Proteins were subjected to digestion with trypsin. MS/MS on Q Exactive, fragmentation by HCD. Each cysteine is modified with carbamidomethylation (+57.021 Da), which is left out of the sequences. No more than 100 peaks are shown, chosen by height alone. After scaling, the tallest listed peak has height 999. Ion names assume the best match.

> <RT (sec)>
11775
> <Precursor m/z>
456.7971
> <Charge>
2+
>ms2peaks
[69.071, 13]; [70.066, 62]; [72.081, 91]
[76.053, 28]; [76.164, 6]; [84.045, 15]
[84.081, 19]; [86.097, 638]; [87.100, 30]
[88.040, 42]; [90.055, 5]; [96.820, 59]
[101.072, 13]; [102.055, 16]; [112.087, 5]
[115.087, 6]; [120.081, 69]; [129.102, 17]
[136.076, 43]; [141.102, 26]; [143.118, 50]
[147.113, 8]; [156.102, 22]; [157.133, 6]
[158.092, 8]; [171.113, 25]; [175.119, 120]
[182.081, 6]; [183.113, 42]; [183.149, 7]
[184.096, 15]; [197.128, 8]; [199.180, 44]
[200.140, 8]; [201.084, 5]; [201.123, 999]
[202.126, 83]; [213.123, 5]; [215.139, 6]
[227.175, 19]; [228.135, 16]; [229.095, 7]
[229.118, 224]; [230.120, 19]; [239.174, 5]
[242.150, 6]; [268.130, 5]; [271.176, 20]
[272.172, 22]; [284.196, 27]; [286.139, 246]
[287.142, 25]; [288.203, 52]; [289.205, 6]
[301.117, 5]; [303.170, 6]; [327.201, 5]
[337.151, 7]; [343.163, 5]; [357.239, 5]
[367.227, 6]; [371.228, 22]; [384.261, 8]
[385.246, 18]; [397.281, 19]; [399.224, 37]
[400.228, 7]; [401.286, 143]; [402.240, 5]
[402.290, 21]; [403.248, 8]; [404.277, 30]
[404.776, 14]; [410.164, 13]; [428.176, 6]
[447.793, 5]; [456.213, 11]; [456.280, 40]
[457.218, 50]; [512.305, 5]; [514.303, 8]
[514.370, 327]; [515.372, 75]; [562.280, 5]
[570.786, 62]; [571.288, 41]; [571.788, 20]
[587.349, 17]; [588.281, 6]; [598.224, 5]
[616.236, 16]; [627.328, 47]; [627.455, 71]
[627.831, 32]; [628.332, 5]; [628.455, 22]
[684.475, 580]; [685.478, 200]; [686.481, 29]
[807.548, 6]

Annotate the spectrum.
y1	175.119
y2	288.203
y3	401.286
y4	514.370
y5	627.455
y6	684.475
b2	229.118
b3	286.139
b4	399.224
b5	512.305
y1-NH3	158.092
y2-NH3	271.176
y3-NH3	384.261
b3-H2O	268.130
a1	88.040
a2	201.123
a4	371.228
prec-H2O(2+)	447.793
int. LG-CO	143.118
int. LG	171.113
int. LL-CO	199.180
int. LL	227.175
int. LGL	284.196
int. LGLL	397.281
imm. L/I	86.097
imm. R-NH3	112.087
imm. L/I 13C	87.100
a2 13C	202.126
b2 13C	230.120
b3 13C	287.142
y2 13C	289.205
b4 13C	400.228
y3 13C	402.290
y4 13C	515.372
y5 13C	628.455
y6 13C	685.478
y6 13C2	686.481

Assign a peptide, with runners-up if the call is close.
DLGLLLLR (very high)